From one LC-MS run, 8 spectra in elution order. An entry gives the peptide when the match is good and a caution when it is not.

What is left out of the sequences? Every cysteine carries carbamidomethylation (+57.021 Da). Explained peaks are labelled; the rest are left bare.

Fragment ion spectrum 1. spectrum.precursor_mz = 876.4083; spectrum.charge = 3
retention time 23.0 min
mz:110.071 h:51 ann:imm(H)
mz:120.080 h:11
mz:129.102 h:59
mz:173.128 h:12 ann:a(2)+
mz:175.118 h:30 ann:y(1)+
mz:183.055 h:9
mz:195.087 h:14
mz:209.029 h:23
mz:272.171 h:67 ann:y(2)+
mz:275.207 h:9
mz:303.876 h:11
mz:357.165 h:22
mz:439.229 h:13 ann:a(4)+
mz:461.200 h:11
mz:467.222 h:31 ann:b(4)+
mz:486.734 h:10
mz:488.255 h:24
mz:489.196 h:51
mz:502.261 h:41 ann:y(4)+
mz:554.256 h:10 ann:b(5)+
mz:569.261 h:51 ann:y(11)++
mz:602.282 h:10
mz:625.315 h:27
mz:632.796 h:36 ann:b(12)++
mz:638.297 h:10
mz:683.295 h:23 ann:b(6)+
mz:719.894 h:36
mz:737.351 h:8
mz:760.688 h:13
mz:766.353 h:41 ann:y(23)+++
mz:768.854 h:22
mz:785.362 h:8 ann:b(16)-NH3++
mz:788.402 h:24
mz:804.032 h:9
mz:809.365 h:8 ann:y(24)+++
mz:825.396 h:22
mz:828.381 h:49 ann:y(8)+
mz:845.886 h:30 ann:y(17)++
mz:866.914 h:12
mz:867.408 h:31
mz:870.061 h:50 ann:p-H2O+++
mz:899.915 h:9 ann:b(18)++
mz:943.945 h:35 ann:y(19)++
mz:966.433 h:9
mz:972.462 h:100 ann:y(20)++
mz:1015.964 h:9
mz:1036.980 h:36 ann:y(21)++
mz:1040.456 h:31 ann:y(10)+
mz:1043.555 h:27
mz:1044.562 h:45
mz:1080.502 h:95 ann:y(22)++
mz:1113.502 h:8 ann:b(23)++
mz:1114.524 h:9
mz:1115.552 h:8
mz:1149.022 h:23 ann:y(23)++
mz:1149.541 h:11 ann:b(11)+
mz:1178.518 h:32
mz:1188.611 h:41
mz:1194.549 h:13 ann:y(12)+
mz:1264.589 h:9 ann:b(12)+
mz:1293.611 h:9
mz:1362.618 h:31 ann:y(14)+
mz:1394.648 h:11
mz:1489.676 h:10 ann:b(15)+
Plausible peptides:
1) SLEHSEGPVGRDPAGPPDGGPDTEPR picked at isotope +1 [0.99]
Theoretical neutral mass: 2625.2055 Da | Share of listed intensity explained: 59% | Bond coverage: 17 of 25 | Measured neutral mass: 2626.203 Da (M+1 peak)

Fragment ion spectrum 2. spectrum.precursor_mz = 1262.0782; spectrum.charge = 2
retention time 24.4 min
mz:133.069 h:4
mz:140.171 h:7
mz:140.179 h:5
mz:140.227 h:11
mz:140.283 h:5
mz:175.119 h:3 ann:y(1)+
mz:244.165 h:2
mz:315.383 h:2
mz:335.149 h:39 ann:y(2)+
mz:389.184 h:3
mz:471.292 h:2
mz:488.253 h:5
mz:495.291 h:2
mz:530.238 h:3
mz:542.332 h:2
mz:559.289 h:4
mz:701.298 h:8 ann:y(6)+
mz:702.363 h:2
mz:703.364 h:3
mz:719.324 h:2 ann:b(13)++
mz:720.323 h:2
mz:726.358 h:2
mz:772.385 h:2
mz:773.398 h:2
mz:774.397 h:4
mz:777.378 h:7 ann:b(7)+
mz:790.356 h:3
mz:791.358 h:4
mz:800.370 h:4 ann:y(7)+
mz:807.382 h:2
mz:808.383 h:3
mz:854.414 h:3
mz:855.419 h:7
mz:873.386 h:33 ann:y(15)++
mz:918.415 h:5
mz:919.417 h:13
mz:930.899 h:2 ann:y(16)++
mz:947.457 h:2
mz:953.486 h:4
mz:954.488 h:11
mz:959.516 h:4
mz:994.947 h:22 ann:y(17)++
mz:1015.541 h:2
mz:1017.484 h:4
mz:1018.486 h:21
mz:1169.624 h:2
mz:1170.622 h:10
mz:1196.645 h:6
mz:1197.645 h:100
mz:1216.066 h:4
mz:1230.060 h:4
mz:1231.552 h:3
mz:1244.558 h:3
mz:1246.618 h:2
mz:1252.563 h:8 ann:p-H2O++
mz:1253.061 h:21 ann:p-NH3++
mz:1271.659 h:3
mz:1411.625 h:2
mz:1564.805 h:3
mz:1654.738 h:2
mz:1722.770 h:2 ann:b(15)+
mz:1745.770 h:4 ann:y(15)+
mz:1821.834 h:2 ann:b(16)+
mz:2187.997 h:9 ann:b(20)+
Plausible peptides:
1) YLAADKDGNVTCEREVPGPDCR picked at isotope +1 [0.90]
Theoretical neutral mass: 2521.1326 Da | Share of listed intensity explained: 35% | Bond coverage: 8 of 21 | Measured neutral mass: 2522.142 Da (M+1 peak)

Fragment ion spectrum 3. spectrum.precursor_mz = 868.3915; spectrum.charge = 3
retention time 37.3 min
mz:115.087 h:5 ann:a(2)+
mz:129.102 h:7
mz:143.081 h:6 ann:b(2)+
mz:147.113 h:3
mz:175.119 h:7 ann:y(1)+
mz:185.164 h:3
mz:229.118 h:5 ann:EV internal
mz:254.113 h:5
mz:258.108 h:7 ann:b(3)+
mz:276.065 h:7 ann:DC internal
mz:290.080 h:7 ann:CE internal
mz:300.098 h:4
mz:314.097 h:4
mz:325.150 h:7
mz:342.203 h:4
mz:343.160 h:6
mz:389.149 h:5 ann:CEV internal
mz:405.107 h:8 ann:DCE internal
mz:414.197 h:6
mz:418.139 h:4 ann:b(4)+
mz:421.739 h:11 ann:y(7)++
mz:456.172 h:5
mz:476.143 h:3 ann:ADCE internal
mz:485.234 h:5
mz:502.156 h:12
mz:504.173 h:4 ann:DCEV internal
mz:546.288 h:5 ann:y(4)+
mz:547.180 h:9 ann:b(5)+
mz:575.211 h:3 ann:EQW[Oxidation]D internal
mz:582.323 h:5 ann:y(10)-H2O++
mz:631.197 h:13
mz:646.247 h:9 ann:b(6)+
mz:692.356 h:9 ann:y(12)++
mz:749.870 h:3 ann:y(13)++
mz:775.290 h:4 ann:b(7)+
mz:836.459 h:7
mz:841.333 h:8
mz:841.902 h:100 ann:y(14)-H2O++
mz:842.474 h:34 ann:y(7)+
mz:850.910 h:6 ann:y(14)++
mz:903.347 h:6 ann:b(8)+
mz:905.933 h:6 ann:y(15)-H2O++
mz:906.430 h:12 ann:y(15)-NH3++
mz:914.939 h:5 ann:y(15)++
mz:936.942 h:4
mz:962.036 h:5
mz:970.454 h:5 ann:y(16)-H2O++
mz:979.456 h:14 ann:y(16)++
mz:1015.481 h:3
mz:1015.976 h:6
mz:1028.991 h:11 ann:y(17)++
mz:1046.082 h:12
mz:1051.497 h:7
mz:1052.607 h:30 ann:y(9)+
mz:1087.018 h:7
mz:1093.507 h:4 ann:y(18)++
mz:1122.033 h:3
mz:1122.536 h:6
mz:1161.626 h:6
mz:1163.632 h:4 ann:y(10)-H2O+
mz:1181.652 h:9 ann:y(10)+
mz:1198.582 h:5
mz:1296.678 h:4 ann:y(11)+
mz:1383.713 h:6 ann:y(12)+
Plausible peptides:
1) AADCEVEQW[Oxidation]DSDEPIPAKELER [0.90]
Theoretical neutral mass: 2602.1493 Da | Error: +1.3 ppm | Share of listed intensity explained: 71% | Bond coverage: 15 of 21 | Measured neutral mass: 2602.153 Da

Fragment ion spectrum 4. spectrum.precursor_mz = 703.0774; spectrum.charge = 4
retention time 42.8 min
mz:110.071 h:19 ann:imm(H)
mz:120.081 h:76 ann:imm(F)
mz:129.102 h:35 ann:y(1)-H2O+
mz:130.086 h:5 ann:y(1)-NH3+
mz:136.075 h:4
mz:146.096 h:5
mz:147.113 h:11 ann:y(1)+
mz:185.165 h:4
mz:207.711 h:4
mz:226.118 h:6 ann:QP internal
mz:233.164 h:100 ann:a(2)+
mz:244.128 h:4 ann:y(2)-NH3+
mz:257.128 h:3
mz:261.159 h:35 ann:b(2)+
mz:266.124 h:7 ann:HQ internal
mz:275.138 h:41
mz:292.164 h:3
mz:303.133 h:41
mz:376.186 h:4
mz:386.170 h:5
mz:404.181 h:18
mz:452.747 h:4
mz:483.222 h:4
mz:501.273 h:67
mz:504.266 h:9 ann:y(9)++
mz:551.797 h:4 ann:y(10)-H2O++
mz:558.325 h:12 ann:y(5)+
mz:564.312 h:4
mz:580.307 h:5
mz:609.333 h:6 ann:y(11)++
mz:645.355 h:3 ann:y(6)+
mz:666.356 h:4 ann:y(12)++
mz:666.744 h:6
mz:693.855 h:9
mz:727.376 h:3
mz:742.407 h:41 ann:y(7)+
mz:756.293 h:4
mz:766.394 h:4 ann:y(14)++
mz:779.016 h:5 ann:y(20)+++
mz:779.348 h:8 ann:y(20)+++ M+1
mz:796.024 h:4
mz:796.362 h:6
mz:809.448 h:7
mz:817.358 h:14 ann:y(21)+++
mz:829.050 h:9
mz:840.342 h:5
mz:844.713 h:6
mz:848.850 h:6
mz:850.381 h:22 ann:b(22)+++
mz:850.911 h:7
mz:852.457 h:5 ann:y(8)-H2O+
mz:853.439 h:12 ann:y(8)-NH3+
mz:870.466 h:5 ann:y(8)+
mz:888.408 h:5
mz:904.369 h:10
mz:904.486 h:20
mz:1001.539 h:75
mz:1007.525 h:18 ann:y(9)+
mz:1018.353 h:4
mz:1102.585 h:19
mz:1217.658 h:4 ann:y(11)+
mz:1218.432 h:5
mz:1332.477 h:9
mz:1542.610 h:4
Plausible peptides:
1) FIVDGW[Dioxidation]HEM[Oxidation]DAENPLHQPSPSLNK [0.75]
Measured neutral mass: 2808.280 Da

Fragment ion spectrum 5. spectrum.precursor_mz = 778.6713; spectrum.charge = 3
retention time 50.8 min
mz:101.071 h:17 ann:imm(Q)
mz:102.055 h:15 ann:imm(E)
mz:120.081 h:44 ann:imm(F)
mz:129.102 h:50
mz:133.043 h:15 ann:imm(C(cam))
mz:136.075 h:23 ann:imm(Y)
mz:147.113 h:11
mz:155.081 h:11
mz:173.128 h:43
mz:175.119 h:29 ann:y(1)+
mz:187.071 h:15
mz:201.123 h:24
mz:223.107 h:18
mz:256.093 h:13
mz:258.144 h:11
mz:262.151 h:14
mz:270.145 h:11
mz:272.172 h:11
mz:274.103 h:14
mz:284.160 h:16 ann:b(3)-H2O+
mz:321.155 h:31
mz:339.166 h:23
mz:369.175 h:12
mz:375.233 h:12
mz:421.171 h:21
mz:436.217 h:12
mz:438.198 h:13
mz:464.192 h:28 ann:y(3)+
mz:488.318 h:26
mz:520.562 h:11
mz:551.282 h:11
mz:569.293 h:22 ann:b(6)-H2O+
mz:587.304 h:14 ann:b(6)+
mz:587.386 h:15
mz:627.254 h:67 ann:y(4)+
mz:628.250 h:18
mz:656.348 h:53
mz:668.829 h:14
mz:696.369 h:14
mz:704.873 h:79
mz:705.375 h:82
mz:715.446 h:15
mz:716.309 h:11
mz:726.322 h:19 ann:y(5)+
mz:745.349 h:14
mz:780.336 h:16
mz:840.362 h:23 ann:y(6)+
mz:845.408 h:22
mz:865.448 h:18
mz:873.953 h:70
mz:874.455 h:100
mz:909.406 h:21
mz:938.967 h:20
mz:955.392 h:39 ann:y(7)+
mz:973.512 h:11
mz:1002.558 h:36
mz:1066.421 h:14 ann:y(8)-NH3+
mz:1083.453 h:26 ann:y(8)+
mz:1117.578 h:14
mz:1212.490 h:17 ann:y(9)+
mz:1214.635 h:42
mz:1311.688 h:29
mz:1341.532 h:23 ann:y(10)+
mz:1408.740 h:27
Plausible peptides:
1) TSLADVCFVEEQN[Deamidated]NVYCER [0.95]
Theoretical neutral mass: 2332.9940 Da | Error: -0.8 ppm | Share of listed intensity explained: 28% | Bond coverage: 10 of 18 | Measured neutral mass: 2332.992 Da

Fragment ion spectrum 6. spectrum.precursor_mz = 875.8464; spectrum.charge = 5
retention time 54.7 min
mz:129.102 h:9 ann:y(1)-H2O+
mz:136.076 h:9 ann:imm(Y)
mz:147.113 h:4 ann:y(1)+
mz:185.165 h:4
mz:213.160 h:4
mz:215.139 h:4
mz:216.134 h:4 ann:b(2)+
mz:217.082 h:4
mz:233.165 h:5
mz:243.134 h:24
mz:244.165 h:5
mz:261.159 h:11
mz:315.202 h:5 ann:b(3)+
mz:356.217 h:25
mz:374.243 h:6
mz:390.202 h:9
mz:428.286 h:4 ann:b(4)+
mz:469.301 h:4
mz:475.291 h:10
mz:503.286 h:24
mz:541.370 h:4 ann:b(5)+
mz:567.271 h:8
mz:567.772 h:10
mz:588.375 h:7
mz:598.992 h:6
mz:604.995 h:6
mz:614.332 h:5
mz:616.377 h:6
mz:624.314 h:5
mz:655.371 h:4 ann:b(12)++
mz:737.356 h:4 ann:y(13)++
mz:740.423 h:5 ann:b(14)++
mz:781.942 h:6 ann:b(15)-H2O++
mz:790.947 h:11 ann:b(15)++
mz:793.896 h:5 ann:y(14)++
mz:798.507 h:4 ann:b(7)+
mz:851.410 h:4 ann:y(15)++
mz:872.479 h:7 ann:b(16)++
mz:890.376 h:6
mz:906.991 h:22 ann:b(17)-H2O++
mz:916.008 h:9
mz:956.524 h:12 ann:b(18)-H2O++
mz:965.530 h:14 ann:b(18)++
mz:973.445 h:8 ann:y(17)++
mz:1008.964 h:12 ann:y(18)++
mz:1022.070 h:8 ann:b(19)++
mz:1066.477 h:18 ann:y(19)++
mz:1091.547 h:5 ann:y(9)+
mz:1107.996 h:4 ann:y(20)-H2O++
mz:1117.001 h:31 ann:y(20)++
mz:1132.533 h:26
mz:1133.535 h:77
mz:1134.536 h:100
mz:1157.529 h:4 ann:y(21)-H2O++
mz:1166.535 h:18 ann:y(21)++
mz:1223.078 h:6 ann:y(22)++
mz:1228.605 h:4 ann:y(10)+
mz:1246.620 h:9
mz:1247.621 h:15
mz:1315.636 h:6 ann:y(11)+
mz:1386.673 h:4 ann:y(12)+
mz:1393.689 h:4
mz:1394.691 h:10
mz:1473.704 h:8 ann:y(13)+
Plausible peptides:
1) SKVILKEPGLEDLGTYSVIVTDADEDISASHTLTEEELEK picked at isotope +1 [0.99]
Theoretical neutral mass: 4373.1901 Da | Share of listed intensity explained: 38% | Bond coverage: 23 of 39 | Measured neutral mass: 4374.196 Da (M+1 peak)

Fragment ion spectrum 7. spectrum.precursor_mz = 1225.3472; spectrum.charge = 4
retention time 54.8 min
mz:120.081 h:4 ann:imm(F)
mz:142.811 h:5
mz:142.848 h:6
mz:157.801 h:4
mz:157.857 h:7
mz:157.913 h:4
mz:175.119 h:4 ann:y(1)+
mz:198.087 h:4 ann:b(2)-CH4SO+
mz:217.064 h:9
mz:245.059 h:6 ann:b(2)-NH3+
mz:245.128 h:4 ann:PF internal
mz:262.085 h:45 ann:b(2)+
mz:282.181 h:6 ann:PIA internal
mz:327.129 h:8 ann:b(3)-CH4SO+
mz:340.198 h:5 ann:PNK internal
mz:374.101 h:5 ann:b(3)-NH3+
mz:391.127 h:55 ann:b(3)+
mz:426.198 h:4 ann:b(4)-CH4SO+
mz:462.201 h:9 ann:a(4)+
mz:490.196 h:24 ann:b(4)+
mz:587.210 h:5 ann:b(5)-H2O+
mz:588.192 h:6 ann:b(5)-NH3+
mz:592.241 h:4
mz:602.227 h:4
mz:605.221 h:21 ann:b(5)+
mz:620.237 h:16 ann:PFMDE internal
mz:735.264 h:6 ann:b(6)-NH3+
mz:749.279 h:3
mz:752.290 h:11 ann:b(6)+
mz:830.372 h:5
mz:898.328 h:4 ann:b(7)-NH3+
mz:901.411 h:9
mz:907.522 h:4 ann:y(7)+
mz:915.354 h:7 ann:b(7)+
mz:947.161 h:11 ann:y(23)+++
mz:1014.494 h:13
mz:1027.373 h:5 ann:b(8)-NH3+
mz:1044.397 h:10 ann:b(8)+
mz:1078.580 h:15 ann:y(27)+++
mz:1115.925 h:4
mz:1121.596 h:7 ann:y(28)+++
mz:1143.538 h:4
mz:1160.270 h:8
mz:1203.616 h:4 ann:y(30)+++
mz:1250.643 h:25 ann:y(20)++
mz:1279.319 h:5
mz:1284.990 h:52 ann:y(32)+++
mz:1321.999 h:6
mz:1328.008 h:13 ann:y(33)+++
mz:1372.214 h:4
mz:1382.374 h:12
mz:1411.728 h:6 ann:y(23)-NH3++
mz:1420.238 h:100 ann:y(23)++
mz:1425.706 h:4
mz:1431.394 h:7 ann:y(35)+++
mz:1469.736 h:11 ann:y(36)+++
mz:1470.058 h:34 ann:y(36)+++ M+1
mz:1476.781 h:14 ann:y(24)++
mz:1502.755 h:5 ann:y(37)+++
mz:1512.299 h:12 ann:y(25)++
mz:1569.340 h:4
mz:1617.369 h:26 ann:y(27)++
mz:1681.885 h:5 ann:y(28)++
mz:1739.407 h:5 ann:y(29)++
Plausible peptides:
1) M[Oxidation]NEVDFYEPFMDEPIAIPNKPYTEEELVEFVKEHQRPTLR picked at isotope +2 [0.90]
Theoretical neutral mass: 4895.3463 Da | Share of listed intensity explained: 84% | Bond coverage: 17 of 39 | Measured neutral mass: 4897.360 Da (M+2 peak)

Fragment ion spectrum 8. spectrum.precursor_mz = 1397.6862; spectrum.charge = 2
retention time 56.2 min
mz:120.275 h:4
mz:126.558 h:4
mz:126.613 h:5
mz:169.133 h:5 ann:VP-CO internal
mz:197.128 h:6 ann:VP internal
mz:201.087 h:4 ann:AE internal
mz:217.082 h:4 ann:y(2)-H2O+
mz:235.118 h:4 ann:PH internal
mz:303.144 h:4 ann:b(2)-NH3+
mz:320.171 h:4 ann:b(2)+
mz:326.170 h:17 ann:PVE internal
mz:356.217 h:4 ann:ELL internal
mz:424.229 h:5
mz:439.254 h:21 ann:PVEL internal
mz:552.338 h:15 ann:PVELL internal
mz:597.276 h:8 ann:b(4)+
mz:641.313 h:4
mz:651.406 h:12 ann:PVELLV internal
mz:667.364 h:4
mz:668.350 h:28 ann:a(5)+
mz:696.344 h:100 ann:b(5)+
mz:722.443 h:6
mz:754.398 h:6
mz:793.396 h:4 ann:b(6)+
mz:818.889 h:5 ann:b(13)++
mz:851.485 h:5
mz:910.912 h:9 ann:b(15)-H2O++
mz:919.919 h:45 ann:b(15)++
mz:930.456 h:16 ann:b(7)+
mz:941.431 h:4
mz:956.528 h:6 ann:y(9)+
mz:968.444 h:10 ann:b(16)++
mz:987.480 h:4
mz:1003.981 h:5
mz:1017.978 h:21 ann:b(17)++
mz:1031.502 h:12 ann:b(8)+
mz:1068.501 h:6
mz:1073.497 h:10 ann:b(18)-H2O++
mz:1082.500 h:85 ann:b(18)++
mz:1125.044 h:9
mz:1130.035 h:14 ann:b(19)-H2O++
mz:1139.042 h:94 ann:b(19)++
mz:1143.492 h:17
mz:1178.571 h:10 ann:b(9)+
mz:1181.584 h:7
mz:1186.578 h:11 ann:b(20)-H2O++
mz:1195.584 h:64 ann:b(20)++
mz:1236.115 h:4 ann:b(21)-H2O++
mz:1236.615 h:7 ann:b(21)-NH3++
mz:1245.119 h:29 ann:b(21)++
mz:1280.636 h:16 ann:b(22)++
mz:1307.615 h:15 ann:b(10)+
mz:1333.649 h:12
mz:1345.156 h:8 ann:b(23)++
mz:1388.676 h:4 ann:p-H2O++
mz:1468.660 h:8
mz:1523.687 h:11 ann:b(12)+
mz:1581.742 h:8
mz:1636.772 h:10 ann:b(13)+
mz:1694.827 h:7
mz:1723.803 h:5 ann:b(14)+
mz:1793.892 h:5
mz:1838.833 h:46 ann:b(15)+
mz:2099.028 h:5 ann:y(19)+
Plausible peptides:
1) YRSW[Trp->Kynurenin]VPHTFESELSDPVELLVAES [0.85]
Theoretical neutral mass: 2793.3497 Da | Error: +2.9 ppm | Share of listed intensity explained: 86% | Bond coverage: 20 of 23 | Measured neutral mass: 2793.358 Da

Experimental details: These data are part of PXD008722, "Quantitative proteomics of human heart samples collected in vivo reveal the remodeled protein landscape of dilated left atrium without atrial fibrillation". Source species: Homo sapiens. Experimental condition: material: right atrium biopsy; clinical group: mitral valve regurgitation; fraction: 9. Protease used: trypsin. Run on Q Exactive, fragmented with HCD.